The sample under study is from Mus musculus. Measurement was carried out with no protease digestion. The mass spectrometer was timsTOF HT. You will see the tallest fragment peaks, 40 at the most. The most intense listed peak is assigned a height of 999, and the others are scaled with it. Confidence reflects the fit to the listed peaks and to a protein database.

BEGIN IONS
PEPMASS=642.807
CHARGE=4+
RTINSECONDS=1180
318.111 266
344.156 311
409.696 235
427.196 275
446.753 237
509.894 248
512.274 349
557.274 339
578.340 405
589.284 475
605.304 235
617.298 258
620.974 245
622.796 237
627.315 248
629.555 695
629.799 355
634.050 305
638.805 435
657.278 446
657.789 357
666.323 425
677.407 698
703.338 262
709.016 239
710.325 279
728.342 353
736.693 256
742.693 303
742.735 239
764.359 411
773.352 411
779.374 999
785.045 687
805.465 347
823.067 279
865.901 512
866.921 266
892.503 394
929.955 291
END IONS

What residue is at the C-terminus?
That is phenylalanine (F).

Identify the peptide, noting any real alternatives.
1) SQQTQHKGFAMDEGMSQVRKQF	0.99

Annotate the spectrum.
578.34 y_4; 677.41 y_5; 805.47 y_6; 892.50 y_7; 446.75 y_7(2+); 512.27 y_8(2+); 605.30 y_10(2+); 728.34 y_12(2+); 865.90 y_15(2+); 929.96 y_16(2+); 785.05 y_20(3+); 344.16 b_3; 710.33 b_6; 557.27 b_10(2+); 622.80 b_11(2+); 773.35 b_14(2+); 427.20 b_4-H2O; 318.11 internal-AMD

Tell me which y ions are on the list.
y4, y5, y6, y7, y8, y10, y12, y15, y16 and y20.

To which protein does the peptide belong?
Svs2 protein (Semg1, Q3B802), residues 277 to 298; it is shared, with other genes numbering 1.

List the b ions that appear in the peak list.
b3, b6, b10, b11 and b14.